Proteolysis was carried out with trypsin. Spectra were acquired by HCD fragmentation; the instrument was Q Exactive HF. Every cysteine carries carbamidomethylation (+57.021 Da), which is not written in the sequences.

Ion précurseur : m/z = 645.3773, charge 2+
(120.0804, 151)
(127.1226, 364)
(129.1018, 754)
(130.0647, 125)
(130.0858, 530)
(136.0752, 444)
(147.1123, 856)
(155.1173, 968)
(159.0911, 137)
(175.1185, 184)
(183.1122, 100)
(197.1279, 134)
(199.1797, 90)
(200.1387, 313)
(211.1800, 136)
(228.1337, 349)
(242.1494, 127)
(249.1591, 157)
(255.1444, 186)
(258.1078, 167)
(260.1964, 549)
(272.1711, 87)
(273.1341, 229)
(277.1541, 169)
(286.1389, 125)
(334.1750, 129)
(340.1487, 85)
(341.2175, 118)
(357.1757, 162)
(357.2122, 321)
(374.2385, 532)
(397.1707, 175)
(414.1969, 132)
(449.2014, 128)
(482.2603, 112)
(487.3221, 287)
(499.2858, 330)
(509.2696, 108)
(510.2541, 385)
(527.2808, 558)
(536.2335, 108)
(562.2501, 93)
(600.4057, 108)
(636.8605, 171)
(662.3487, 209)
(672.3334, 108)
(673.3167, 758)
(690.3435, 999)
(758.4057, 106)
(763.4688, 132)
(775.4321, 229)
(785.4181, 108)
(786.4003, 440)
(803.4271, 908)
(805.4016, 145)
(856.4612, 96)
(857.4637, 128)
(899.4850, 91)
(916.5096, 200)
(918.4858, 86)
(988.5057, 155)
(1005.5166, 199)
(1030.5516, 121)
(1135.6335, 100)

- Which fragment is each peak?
  b6	690.3435
b1	155.1173
b7	803.4271
y1	147.1123
b6-NH3	673.3167
y1-H2O	129.1018
b5	527.2808
y2	260.1964
y3	374.2385
y1-NH3	130.0858
imm Y	136.0752
b7-NH3	786.4003
b5-NH3	510.2541
a1	127.1226
int. IN	228.1337
a5	499.2858
y3-NH3	357.2122
int. IN-CO	200.1387
y4	487.3221
a7	775.4321
a6	662.3487
b8	916.5096
b4-NH3	397.1707
prec-NH3^2+	636.8605
int. IY	277.1541
b3	357.1757
int. IY-CO	249.1591
b4	414.1969
y6	763.4688
int. GIY	334.1750
int. DGIY	449.2014
b2	242.1494
int. DGI	286.1389
b9	1030.5516
int. IIN	341.2175
y5	600.4057
b6-H2O	672.3334
b5-H2O	509.2696
b7-H2O	785.4181
y10	1135.6335
b8-NH3	899.4850
b3-NH3	340.1487

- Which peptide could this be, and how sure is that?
  - (+26)-KSDGIYIINLK [0.90]

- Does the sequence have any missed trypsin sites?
  1 (after K1).

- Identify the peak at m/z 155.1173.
  m/z 155.1173 is due to b1, that is, the first residue (K), charge 1+.

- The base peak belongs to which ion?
  That's b6 at m/z 690.3435, in other words the first 6 residues (KSDGIY), charge 1+.

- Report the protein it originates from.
  Small ribosomal subunit protein uS2B (RPSA2, A0A8I5KQE6), residues 42 to 52; number of other genes with the same peptide: 1.